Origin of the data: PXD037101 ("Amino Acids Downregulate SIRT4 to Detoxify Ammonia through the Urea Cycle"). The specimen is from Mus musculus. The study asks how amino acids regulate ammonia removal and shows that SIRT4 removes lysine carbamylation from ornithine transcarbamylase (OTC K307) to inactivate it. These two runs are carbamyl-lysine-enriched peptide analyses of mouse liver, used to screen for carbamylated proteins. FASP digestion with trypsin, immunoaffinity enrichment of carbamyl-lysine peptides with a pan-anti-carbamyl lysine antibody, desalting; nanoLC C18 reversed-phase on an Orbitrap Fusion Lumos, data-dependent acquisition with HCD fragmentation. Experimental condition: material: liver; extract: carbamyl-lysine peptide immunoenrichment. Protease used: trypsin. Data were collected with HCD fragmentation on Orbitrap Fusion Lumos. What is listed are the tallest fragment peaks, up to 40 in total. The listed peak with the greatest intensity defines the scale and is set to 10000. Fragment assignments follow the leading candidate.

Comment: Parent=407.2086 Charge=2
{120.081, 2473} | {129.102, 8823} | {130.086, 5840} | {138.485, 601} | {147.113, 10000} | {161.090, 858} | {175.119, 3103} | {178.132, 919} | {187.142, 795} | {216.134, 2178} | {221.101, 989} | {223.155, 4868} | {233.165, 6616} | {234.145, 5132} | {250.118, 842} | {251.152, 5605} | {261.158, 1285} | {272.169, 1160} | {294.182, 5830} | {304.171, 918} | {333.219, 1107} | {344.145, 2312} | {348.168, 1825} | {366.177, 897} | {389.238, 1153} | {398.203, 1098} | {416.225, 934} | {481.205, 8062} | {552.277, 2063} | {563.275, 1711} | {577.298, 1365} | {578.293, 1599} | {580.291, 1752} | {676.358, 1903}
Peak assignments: y1 (147.113), y2 (234.145), y3 (333.219), y5 (563.275), y6 (676.358), b2 (251.152), b3 (366.177), b4 (481.205), y1-H2O (129.102), y1-NH3 (130.086), y2-H2O (216.134), b3-H2O (348.168), a2 (223.155), p-H2O 2+ (398.203), internal-LDD (344.145)
Candidates: {"HLDDVSK": 0.99}
Modifications: none | Mass error: -0.2 ppm | Intensity explained: 64% | Bond coverage: 6 of 6 | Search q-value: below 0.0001 | Order not shown by the fragments: none